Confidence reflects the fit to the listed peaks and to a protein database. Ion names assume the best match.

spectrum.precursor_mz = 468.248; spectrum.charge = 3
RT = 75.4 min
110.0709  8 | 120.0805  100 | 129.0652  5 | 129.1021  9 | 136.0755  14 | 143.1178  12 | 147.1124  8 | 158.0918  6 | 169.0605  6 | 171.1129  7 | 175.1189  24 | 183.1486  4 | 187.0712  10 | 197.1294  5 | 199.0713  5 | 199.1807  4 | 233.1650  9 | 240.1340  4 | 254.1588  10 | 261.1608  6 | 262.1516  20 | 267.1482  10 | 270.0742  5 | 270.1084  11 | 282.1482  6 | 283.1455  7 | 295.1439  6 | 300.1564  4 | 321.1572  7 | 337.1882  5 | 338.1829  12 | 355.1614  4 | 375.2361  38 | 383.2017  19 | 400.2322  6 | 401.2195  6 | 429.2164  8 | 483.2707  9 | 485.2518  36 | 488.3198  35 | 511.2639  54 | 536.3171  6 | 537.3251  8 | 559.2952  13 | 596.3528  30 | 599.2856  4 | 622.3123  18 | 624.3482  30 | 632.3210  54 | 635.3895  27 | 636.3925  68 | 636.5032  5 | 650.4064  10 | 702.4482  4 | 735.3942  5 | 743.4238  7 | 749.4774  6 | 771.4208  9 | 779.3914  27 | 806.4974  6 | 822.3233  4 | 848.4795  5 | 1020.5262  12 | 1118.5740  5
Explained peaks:
175.12  y1 +R
338.18  y2 +Y
485.25  y3 +F
632.32  y4 +F
779.39  y5 +F
1020.53  y7 +QI
254.16  b2 +RP
383.20  b3 +E
511.26  b4 +Q
624.35  b5 +I
771.42  b6 +F
158.09  y1-NH3
321.16  y2-NH3
483.27  a4
596.35  a5
743.42  a6
233.17  internal IF-CO
261.16  internal IF
267.15  internal FF-CO
295.14  internal FF
355.16  internal PEQ
120.08  immonium F
136.08  immonium Y
Proposed peptides:
- RPEQIFFFYR [0.99]
Chemical formula: C69H95N17O15; Calculated mass: 1401.7194 Da; Protein's organism: Toxoplasma gondii; Neutral mass: 1401.722 Da; Order taken from the database: R1-P2
Probably co-isolated: EGIFLLSR/2 at m/z 467.77, with b2 187.07, y2 262.15, b3 300.16, y3 375.24, y4 488.32, y5 635.39

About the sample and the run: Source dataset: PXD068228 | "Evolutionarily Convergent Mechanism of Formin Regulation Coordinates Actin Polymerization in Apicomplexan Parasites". Sample species: Toxoplasma gondii ME49. The peptides come from proteins digested with trypsin. Measurements were performed with Orbitrap Eclipse as the instrument.